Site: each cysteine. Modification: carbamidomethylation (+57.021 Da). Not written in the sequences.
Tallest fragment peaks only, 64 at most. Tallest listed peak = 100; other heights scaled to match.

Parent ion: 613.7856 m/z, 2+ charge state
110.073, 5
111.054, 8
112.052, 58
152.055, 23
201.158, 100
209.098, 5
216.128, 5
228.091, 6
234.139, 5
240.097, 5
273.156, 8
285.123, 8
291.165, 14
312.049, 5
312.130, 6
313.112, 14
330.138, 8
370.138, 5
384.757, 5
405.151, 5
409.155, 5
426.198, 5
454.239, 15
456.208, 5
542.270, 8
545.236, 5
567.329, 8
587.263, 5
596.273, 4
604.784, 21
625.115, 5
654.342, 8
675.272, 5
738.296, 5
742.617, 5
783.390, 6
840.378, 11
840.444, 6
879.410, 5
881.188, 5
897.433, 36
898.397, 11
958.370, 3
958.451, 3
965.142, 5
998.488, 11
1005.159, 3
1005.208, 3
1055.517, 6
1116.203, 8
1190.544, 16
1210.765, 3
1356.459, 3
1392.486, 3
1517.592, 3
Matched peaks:
216.13	y(2)-H2O
234.14	y(2)
273.16	y(3)-H2O
291.17	y(3)
312.13	b(4)-H2O
313.11	b(4)-NH3
330.14	b(4)
370.14	b(5)-NH3
454.24	y(4)
567.33	y(5)
604.78	p-H2O 2+
654.34	y(6)
783.39	y(7)
840.38	y(8)
879.41	y(9)-H2O
897.43	y(9)
998.49	y(10)
1055.52	y(11)
Top hit: GNGTGGESIYGSK
Reliability: 0.99
PTMs: none
Calculated mass: 1225.5575 Da
Precursor neutral mass: 1225.557 Da
Order not fixed by the main ion series: G1-N2, S12-K13

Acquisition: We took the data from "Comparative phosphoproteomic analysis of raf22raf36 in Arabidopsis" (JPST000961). The analysed material came from Arabidopsis thaliana. Proteolytic enzyme: trypsin. Acquisition instrument: TripleTOF 5600.